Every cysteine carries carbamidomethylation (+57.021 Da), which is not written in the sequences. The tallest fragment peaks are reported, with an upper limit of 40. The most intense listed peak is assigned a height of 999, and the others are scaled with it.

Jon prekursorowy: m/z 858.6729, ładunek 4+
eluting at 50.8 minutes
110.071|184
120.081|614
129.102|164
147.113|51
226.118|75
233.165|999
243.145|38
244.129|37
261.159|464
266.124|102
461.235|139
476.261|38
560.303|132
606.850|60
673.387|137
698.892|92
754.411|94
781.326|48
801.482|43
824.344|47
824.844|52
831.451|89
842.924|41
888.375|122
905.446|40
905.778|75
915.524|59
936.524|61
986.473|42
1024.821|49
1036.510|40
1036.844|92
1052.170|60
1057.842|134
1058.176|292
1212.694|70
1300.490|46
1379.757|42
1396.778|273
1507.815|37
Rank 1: FIVDGWHEM[Oxidation]DAENPLHQPSPSLNKLVAENK
Conf.: 0.98
Mods: oxidation on M9
Elemental formula: C152H231N41O48S
Monoisotopic mass: 3430.6616 Da
Precursor error: +0.3 ppm
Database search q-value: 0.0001
Protein: Hydroxyacyl-coenzyme A dehydrogenase, mitochondrial (HADH, Q16836)
Location: 272-301
Precursor neutral mass: 3430.662 Da
Stretches of unproven order: F1-I2, G5-W6, H7-N13, P14-L15, H16-Q17, P18-S19, P20-L22, A27-E28
Fragment ions: 110.07 Imm-H; 120.08 Imm-F; 129.10 y1-H2O; 147.11 y1; 226.12 internal-QP; 233.17 a2; 243.15 y2-H2O; 244.13 y2-NH3; 261.16 b2; 266.12 internal-HQ; 461.24 y4; 476.26 internal-PLHQ; 560.30 y5; 606.85 y11(2+); 673.39 y6; 698.89 y13(2+); 754.41 y14-NH3(2+); 801.48 y7; 831.45 y15(2+); 905.45 y24(3+); 905.78 y24(3+)+i; 915.52 y8; 936.52 y17(2+); 986.47 y26(3+); 1024.82 y27(3+); 1057.84 b28(3+); 1058.18 b28(3+)+i; 1212.69 y11; 1379.76 y13-NH3; 1396.78 y13; 1507.82 y14-NH3

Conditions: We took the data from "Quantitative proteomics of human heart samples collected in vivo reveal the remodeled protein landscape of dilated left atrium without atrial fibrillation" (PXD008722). This one is from Homo sapiens. Sample conditions: material: right atrium biopsy; clinical group: mitral valve regurgitation; fraction: 3. enzyme=trypsin. How were the spectra acquired? On Q Exactive, using HCD.